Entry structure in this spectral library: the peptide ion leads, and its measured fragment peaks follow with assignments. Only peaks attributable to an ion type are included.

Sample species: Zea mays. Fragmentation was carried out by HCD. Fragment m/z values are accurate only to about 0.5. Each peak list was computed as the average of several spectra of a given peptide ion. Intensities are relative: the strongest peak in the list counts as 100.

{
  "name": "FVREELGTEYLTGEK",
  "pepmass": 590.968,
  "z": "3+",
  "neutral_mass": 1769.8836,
  "peaks": [[710.5, 100.0, "y6"], [661.4, 91.4, "b5"], [434.3, 86.0, "y4"], [547.4, 62.9, "y5"], [831.5, 52.8, "b7"], [839.5, 46.1, "y7"], [333.3, 42.2, "y3"], [774.5, 40.3, "b6"], [1061.6, 33.5, "b9"], [711.5, 32.1, "y6 iso1"], [522.5, 31.7, "b9-H2O++"], [821.5, 29.0, "y7-H2O"], [662.4, 28.2, "b5 iso1"], [997.6, 23.1, "y9"], [914.6, 23.0, "b8-H2O"], [633.4, 22.0, "a5"], [331.3, 21.9, "b5++"], [832.5, 20.7, "b7 iso1"], [219.2, 19.8, "a2"], [1043.6, 16.9, "b9-H2O"], [932.6, 16.5, "b8"], [840.5, 16.1, "y7 iso1"], [435.3, 16.1, "y4 iso1"], [775.5, 15.9, "b6 iso1"], [940.5, 15.3, "y8"], [979.6, 14.9, "y9-H2O"], [1062.6, 14.6, "b9 iso1"], [548.4, 14.3, "y5 iso1"], [754.2, 14.0, "y13-H2O++"], [746.5, 14.0, "a6"], [763.1, 13.0, "y13++"], [403.3, 11.3, "b3"], [514.4, 11.2, "b4-H2O"], [998.6, 10.9, "y9 iso1"], [416.3, 10.3, "b7++ or y4-H2O"], [529.4, 10.0, "y5-H2O"], [1206.6, 8.0, "b10-H2O"], [692.5, 6.9, "y6-H2O"], [499.4, 5.5, "y9++"]]
}
Reliability: 0.99